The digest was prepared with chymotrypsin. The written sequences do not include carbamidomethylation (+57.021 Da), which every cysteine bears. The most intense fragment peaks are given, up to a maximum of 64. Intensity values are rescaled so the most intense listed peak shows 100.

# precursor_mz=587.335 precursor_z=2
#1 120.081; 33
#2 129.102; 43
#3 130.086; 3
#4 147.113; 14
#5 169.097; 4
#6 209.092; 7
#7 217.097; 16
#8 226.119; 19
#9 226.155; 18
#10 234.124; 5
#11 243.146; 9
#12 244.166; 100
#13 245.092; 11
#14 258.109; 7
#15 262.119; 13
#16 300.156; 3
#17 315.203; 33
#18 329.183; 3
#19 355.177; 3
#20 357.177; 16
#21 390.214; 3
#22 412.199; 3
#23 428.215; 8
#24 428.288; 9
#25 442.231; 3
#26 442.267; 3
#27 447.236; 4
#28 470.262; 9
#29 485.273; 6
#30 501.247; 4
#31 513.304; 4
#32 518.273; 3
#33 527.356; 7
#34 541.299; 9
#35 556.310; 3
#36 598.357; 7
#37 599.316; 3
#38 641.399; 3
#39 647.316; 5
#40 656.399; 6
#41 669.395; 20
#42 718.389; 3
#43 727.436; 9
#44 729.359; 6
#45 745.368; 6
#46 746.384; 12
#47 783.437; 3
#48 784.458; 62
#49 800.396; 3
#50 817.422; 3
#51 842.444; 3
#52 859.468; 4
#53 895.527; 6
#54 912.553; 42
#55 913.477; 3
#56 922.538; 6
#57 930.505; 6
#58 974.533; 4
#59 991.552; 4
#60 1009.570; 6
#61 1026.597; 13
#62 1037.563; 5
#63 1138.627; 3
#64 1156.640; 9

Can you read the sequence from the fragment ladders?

The neutral mass of the precursor (m/z 587.335, 2+) is 1172.655 Da.

The y ladder begins at 19.018 (water plus a proton) and is read from the C-terminus:
y1 147.113: +128.095 = K
y2 244.166: +97.053 = P
y3 315.203: +71.037 = A
y4 428.288: +113.085 = L/I
y5 527.356: +99.068 = V
y6 656.399: +129.043 = E
y7 727.436: +71.037 = A
y8 784.458: +57.022 = G
y9 912.553: +128.095 = K
y10 1026.597: +114.044 = N
Remaining mass between the last y ion and MH+: 147.07 = F

In the b series, reading runs from the N-terminus and begins at a proton (1.007):
b2 262.119: +261.112 = a gap (could be F + N, in either order)
b3 390.214: +128.095 = K
b4 447.236: +57.022 = G
b5 518.273: +71.037 = A
b6 647.316: +129.043 = E
b7 746.384: +99.068 = V
b8 859.468: +113.084 = L/I
b9 930.505: +71.037 = A
Remaining mass between the last b ion and MH+ - H2O: 225.15 = a gap (could be K + P, in either order)

It matches FNKGAEVIAPK, which is 1172.655 Da by calculation. The masses do not tell L from I, so that choice is not read from the ladders.

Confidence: 99%
Peak labels: 244.166 = y2; 784.458 = y8; 129.102 = y1-H2O; 912.553 = y9; 120.081 = imm(F); 315.203 = y3; 226.155 = y2-H2O; 357.177 = int(GAEV); 147.113 = y1; 262.119 = b2; 1026.597 = y10; 746.384 = b7; 245.092 = b2-NH3; 243.146 = int(NK); 428.288 = y4; 727.436 = y7; 258.109 = int(GAE); 527.356 = y5; 656.399 = y6; 895.527 = y9-NH3; 1009.570 = y10-NH3; 729.359 = b7-NH3; 930.505 = b9; 647.316 = b6; 234.124 = a2; 447.236 = b4; 501.247 = b5-NH3; 169.097 = int(AP); 859.468 = b8; 518.273 = b5; 913.477 = b9-NH3; 842.444 = b8-NH3; 718.389 = a7; 300.156 = int(AEV); 130.086 = y1-NH3; 390.214 = b3